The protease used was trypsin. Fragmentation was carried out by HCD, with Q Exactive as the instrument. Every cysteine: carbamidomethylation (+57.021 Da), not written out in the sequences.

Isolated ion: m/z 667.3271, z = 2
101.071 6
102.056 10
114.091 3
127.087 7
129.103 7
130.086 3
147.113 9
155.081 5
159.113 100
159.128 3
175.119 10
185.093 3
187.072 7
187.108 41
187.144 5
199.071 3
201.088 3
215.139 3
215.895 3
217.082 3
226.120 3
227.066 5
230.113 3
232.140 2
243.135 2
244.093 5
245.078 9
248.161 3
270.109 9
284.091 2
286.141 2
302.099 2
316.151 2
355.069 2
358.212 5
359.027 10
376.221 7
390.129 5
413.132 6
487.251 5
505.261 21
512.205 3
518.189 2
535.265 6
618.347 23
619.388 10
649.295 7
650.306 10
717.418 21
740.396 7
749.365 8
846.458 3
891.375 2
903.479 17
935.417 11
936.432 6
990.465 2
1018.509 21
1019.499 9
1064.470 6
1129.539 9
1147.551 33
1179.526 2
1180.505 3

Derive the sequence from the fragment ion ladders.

The neutral mass calculated from the precursor m/z 667.3271 and charge 2+ is 1332.640 Da.

We read the y series from the C-terminus, starting from water plus a proton (19.018):
y1 147.113: +128.095 = K
y2 248.161: +101.048 = T
y3 376.221: +128.060 = Q
y4 505.261: +129.040 = E
y5 618.347: +113.086 = L/I
y6 717.418: +99.071 = V
y7 846.458: +129.040 = E
y8 903.479: +57.021 = G
y9 1018.509: +115.030 = D
y10 1147.551: +129.042 = E
From the last y ion to the intact peptide (MH+): 186.10 = a gap that may be W, or S + V (this step gives no order)

b-ion ladder, read starting at the N-terminus, from a single proton (1.007):
b2 187.108: +186.101 = a gap that may be S + V (this step gives no order)
b3 316.151: +129.043 = E

So far the sequence reads [186.101]EDGEVLEQTK, with masses in place of the unread parts. Read L as L or I.

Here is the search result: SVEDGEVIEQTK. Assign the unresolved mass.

186.101: SV, 186.100 by calculation
The whole peptide comes to 1332.641 Da, against 1332.640 measured.

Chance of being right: 99%
Peak identities: 101.071 [Q immonium], 102.056 [E immonium], 129.103 [y1-H2O], 130.086 [y1-NH3], 147.113 [y1], 159.113 [a2], 187.072 [GE internal], 187.108 [b2], 215.139 [IE-CO internal], 217.082 [ED-CO internal], 227.066 [ED-H2O internal], 230.113 [QT internal], 243.135 [IE internal], 245.078 [ED internal], 248.161 [y2], 284.091 [EDG-H2O internal], 286.141 [GEV internal], 302.099 [EDG internal], 316.151 [b3], 358.212 [y3-H2O], 376.221 [y3], 487.251 [y4-H2O], 505.261 [y4], 618.347 [y5], 717.418 [y6], 846.458 [y7], 903.479 [y8], 1018.509 [y9], 1129.539 [y10-H2O], 1147.551 [y10]